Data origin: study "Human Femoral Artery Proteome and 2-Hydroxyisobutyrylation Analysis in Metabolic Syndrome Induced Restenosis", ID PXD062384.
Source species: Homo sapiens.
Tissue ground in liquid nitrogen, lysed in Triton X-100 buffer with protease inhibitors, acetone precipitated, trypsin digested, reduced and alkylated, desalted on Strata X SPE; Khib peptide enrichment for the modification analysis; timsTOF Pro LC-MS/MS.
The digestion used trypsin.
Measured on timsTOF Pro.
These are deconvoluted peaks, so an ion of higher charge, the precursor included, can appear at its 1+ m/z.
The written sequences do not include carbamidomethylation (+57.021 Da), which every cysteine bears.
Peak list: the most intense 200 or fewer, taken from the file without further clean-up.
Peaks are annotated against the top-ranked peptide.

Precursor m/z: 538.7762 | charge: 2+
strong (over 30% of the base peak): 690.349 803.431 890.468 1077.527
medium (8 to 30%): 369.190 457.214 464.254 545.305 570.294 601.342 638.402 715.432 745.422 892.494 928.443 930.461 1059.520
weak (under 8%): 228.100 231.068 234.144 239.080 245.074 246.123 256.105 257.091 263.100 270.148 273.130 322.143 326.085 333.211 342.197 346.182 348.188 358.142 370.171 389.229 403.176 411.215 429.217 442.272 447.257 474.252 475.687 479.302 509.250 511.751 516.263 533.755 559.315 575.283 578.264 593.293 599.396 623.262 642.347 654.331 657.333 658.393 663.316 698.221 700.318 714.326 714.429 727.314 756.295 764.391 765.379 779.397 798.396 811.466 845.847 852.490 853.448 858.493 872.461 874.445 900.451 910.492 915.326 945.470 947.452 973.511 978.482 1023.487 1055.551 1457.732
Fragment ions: 234.144 y2, 246.123 a2, 256.105 b2-H2O, 333.211 y3, 358.142 PEM internal, 369.190 b3-H2O, 457.214 PEMV internal, 464.254 y4, 575.283 y5-H2O, 593.293 y5, 690.349 y6, 803.431 y7, 872.461 y8-H2O, 890.468 y8
Possible peptides:
* WSLPEMVSK - confident
Mods: none | Matched intensity: 40% | Backbone bonds with an ion: 7 of 8 | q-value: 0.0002 | Protein match: Vascular endothelial growth factor receptor 1 (FLT1, P17948) | Residues: 61-69 | Protein's organism: Homo sapiens | Precursor neutral mass: 1075.538 Da | Order taken from the database: S8-K9